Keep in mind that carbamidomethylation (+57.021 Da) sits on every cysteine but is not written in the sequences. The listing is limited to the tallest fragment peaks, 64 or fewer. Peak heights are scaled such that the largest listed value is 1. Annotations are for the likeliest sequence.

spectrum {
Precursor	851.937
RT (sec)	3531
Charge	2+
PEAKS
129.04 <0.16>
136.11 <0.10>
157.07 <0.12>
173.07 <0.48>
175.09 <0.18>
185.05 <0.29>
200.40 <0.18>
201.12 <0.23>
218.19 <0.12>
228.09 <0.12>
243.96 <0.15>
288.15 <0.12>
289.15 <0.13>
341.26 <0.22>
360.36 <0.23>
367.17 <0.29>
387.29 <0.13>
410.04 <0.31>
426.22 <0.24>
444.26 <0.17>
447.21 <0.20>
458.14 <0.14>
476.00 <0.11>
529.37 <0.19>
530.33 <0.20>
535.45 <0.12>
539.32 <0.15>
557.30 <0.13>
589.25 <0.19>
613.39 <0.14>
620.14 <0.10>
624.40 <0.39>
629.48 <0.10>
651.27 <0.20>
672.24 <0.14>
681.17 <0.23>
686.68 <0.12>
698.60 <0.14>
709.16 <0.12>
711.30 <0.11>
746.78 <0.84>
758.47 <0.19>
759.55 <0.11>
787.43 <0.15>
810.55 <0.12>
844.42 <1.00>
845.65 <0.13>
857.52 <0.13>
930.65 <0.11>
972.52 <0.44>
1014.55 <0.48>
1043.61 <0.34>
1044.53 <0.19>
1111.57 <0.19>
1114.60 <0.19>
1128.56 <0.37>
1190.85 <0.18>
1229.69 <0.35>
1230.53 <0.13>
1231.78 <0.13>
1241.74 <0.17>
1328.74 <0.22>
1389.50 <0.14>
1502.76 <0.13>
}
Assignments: y3 = 367.17; y6 = 624.40; y7 = 787.43; y8 = 844.42; y10 = 1014.55; y11 = 1128.56; y12 = 1241.74; y13 = 1328.74; y15 = 1502.76; b2 = 201.12; b3 = 288.15; y1-H2O = 129.04; y11-NH3 = 1111.57; b5-H2O = 444.26; b6-H2O = 557.30; b7-NH3 = 672.24; a2 = 173.07; Imm-Y = 136.11
Interpretation: SISSSLNGIGYSGIGYK, 0.99
PTMs: none
Elemental formula: C75H119N19O26
Calculated mass: 1701.8574 Da
Cleavages seen: 10 of 16
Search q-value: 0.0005
Precursor neutral mass: 1701.859 Da

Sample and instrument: Digestion enzyme: trypsin. Fragmentation by HCD; spectra measured on Orbitrap Fusion. Fragment masses are of low resolution, good to about 0.5 m/z.